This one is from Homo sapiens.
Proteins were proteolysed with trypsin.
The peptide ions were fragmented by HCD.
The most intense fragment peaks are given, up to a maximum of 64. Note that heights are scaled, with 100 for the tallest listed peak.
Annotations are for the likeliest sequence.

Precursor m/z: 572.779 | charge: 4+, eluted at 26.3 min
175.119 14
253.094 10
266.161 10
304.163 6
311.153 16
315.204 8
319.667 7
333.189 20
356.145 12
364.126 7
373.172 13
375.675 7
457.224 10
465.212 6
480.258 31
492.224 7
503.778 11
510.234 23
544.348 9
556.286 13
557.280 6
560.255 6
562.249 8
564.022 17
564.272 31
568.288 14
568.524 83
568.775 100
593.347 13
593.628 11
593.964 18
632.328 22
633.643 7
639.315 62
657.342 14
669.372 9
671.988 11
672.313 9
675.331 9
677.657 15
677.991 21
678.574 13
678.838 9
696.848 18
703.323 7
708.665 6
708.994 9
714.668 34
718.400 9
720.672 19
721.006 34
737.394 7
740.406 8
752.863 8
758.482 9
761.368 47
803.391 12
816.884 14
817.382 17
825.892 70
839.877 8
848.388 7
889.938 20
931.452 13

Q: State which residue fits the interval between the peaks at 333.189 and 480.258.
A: Observed difference: 147.069. Matching residue: phenylalanine (F). Residue mass: 147.068.

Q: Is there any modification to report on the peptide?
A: Nope.

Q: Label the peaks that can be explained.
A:
175.119: y1 +R
333.189: y3 +AS
480.258: y4 +F
593.347: y5 +L
503.778: y8++ +RQE
632.328: y10++ +QE
696.848: y11++ +E
761.368: y12++ +E
825.892: y13++ +E
889.938: y14++ +K
593.628: y14+++
639.315: y15+++ +H
677.657: y16+++ +D
720.672: y17+++ +E
373.172: b3 +KED
510.234: b4 +H
319.667: b5++ +K
848.388: b13++
752.863: y12-NH3++
816.884: y13-H2O++
817.382: y13-NH3++
356.145: b3-NH3
492.224: b4-H2O
311.153: b5-NH3++
375.675: b6-NH3++
839.877: b13-NH3++
568.524: precursor-NH3++++
253.094: int DH
266.161: int HK
568.775: precursor-NH3++++ isotope
593.964: y14+++ isotope
677.991: y16+++ isotope
721.006: y17+++ isotope

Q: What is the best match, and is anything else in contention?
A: KEDHKEEEQERQELFASR
Confidence: 99%

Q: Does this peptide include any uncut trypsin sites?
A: 3 missed: after K1, K5 and R11.

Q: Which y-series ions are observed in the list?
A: y1, y3, y4, y5, y8, y10, y11, y12, y13, y14, y15, y16 and y17.